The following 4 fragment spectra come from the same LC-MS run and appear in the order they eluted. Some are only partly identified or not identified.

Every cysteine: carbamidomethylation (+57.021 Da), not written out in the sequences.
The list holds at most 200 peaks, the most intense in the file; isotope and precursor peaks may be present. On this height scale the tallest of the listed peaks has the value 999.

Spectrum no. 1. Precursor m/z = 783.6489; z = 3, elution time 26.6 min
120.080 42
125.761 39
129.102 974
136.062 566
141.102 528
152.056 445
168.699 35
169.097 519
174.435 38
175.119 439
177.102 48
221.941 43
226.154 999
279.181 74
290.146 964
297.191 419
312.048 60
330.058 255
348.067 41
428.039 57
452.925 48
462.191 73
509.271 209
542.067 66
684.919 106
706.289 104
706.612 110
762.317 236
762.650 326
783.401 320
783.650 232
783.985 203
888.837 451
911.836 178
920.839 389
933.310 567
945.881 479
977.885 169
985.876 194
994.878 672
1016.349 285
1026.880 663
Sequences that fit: {"APKPDGPGGGPGGSHM[Oxidation]GGNY[Phospho]GDDR": 0.75, "APKPDGPGGGPGGS[Phospho]HM[Oxidation]GGNYGDDR": 0.15}
Localization is not certain.
Neutral mass: 2347.925 Da
Fragment matches (first sequence):
  175.119 y1 +R
  290.146 y2 +D
  462.191 y4 +GD
  933.310 y8
  920.839 y19^2
  1026.880 y21^2 +PD
  684.919 y21^3
  169.097 b2 +AP
  297.191 b3 +K
  509.271 b5 +PD
  1016.349 y9-CH4SO
  888.837 y19-CH4SO^2
  911.836 y19-H2O^2
  994.878 y21-CH4SO^2
  279.181 b3-H2O
  141.102 a2
  762.317 prec-CH4SO^3
  783.650 prec^3
  226.154 internal-PK
  762.650 prec-CH4SO^3 isotope
  783.985 prec^3 isotope

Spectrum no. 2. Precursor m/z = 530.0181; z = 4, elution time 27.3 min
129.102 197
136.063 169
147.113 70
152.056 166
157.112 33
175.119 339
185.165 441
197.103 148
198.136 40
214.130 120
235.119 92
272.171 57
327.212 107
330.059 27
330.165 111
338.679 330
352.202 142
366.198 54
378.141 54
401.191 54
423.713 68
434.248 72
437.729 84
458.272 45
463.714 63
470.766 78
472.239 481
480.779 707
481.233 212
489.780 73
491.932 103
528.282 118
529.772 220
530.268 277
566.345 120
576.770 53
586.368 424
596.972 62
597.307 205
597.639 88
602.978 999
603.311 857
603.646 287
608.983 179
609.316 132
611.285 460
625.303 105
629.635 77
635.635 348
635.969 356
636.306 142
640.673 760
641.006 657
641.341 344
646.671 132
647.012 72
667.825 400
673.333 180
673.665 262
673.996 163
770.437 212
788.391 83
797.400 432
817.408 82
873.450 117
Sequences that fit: not identified
Neutral mass: 2116.043 Da

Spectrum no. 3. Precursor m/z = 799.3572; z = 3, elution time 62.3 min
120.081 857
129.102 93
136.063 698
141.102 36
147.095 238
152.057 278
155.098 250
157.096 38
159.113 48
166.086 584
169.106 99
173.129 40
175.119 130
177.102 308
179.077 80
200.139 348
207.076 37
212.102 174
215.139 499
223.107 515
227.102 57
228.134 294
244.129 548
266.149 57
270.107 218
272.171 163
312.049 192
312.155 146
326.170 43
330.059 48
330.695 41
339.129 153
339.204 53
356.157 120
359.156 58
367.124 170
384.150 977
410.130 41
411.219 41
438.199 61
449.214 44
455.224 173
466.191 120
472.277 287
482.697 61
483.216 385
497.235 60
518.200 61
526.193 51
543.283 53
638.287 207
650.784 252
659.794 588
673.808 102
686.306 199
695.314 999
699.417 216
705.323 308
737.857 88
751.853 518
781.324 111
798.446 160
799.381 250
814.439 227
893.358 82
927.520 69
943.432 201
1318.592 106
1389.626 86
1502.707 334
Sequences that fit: unidentified
Neutral mass: 2395.050 Da

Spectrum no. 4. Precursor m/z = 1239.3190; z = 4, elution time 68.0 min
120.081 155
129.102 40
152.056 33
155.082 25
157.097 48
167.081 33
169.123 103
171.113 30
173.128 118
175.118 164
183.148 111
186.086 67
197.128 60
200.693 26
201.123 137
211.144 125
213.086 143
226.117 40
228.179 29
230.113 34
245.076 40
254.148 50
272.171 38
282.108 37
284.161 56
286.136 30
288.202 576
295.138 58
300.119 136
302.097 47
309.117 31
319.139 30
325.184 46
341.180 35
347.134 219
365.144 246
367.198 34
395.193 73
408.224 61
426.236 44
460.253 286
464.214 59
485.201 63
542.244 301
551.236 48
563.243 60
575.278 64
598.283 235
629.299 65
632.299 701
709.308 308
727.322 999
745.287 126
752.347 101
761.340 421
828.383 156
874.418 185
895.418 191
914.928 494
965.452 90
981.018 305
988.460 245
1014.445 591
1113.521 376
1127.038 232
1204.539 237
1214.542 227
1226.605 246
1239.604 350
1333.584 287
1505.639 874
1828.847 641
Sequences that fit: no reliable match
Neutral mass: 4953.247 Da

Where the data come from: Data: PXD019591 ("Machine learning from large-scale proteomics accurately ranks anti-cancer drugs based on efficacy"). The sample material stems from Homo sapiens. Urea lysis, trypsin digestion, Oasis HLB desalting, TiO2 phosphopeptide enrichment; LC-MS/MS on Dionex UltiMate 3000 with Q Exactive Plus, 60 min gradient, data-dependent HCD acquisition. Sample details: material: cancer cell line. The protein sample was treated with trypsin for digestion. The instrument used was Q Exactive Plus.